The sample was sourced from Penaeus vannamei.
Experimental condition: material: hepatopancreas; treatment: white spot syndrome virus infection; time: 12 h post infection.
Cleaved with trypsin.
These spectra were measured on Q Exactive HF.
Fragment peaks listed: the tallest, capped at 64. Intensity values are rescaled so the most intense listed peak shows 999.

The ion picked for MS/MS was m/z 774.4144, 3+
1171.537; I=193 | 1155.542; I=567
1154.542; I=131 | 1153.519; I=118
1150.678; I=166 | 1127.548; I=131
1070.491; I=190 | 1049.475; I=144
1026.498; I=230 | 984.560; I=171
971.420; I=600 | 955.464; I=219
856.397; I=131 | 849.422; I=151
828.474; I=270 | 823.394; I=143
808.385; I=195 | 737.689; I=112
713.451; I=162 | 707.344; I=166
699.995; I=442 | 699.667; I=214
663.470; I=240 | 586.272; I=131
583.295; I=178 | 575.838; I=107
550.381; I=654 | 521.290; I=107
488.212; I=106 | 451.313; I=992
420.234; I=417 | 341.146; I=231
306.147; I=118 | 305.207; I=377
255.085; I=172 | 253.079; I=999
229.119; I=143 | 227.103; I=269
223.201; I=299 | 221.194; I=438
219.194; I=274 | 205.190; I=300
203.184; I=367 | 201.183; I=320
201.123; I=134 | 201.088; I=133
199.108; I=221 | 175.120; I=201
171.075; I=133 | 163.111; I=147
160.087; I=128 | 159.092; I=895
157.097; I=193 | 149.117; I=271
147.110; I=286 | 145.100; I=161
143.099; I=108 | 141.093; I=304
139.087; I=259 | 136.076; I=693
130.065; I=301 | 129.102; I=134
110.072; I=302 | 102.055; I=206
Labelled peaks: y2 550.381; y3 663.470; y7 1150.678; y7++ 575.838; b1 420.234; b2 583.295; b5 856.397; b6 971.420; b7 1070.491; b8 1171.537; b8-H2O 1153.519; int PEN 341.146; int PENF 488.212; imm(E) 102.055; imm(Y) 136.076
Assignment: [+304.2054]-DYTGDDVTPENFLK[+304.2054]V [secure, 99%]
PTMs: an iTRAQ 8-plex tag on the N-terminus and an iTRAQ 8-plex tag on K14; Elemental formula: C90[13C]14H161N23[15N]2O34; Calculated monoisotopic mass: 2320.2048 Da; Error: +7.1 ppm; Specificity: one end was not made by the enzyme